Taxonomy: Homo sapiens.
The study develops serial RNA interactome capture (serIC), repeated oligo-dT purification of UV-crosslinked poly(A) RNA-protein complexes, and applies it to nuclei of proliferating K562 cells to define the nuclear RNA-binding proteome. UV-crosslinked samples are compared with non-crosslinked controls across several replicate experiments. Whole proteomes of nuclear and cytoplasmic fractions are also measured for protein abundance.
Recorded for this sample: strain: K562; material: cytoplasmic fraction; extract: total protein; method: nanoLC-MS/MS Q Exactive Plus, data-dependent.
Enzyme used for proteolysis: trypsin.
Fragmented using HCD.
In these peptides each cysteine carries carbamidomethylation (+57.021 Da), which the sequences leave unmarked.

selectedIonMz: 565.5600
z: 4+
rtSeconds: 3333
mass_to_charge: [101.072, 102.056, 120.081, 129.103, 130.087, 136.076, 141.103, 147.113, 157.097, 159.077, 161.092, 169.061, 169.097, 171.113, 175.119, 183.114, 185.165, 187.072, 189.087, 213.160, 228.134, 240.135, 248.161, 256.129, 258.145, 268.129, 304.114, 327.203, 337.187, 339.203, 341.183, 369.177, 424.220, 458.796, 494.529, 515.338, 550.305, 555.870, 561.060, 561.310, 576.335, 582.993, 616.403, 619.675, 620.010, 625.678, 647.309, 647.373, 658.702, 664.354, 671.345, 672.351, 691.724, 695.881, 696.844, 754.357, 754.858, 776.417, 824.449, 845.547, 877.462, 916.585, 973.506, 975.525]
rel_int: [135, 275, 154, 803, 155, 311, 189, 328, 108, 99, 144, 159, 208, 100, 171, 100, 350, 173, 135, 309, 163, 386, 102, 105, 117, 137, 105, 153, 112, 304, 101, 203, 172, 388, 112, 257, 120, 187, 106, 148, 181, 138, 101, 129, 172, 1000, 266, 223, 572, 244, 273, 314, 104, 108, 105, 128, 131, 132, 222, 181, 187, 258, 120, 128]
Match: EGVVGAVEKTKQGVTEAAEKTK
Probability: 99%
Runners-up: none close
Modified residues: none | Elemental formula: C96H167N27O35 | Monoisotopic mass: 2258.2118 Da | Share of listed intensity explained: 46% | Bonds covered: 12 of 21 | Taxon: Homo sapiens
Peak annotations: imm(Q) (101.072) | a1 (102.056) | y1-H2O (129.103) | y1-NH3 (130.087) | y1 (147.113) | a2 (159.077) | b2-H2O (169.061) | b2 (187.072) | internal VGA (228.134) | y2 (248.161) | a3 (258.145) | b3-H2O (268.129) | internal VVGA (327.203) | b5-H2O (424.220) | p-H2O++++ (561.060) | p-NH3++++ (561.310) | y5 (576.335) | y16+++ (582.993) | y18+++ (625.678) | y6 (647.373) | y19+++ (658.702) | y20+++ (691.724) | y13++ (695.881) | y7 (776.417) | y15++ (824.449) | y8 (877.462)